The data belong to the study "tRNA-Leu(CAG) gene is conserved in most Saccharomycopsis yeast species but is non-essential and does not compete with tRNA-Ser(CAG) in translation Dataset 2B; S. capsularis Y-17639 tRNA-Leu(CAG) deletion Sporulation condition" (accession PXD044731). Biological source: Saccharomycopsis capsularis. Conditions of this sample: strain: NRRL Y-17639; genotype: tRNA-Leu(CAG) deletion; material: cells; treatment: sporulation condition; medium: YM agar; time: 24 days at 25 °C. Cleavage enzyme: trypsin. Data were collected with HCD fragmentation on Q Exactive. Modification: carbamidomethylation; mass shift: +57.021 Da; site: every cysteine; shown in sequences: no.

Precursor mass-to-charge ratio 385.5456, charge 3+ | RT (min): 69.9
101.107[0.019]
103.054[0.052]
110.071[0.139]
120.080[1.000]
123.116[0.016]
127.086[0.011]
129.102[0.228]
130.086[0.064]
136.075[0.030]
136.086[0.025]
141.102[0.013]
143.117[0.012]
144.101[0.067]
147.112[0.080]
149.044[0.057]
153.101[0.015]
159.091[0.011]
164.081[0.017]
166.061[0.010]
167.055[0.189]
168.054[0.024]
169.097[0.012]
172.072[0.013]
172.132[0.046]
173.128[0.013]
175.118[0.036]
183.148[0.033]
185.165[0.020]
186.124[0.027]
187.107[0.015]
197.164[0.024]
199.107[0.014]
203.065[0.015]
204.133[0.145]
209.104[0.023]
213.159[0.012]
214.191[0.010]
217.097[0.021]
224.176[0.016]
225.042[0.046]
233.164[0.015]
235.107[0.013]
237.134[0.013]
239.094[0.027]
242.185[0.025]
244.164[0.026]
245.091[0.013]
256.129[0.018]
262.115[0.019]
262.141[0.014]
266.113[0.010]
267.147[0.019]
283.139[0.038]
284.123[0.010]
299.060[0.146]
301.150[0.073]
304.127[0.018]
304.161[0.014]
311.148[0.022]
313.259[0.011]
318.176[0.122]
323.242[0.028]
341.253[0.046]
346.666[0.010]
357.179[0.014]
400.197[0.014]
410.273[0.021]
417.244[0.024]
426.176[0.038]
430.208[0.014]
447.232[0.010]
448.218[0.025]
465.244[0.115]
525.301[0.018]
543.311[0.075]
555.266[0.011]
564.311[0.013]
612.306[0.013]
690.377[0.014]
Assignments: 101.107 (a1) | 120.080 (imm. F) | 129.102 (y1-18) | 130.086 (y1-17) | 147.112 (y1) | 172.072 (int NG) | 185.165 (int LV-28) | 186.124 (y2-18) | 187.107 (y2-17) | 203.065 (int SD) | 204.133 (y2) | 213.159 (int LV) | 214.191 (a2) | 224.176 (b2-18) | 242.185 (b2) | 262.115 (int FN) | 301.150 (y3-17) | 313.259 (a3) | 318.176 (y3) | 323.242 (b3-18) | 341.253 (b3) | 410.273 (b4-18) | 447.232 (y4-18) | 448.218 (y4-17) | 465.244 (y4) | 525.301 (b5-18) | 543.311 (b5) | 612.306 (y5) | 690.377 (b6)
Top candidate: KLVSDFFNGK, secure, 99%
Mods: none; Elemental formula: C54H83N13O15; Monoisotopic mass: 1153.6132 Da; Intensity explained: 60%; Protein: Hsp70 family ATPase (DASC09_040160, A0AAV5QQ49); Protein positions: 349-358; Cleavage: one end was not made by the enzyme; Residues the ladder does not order: K1-L2, S4-D5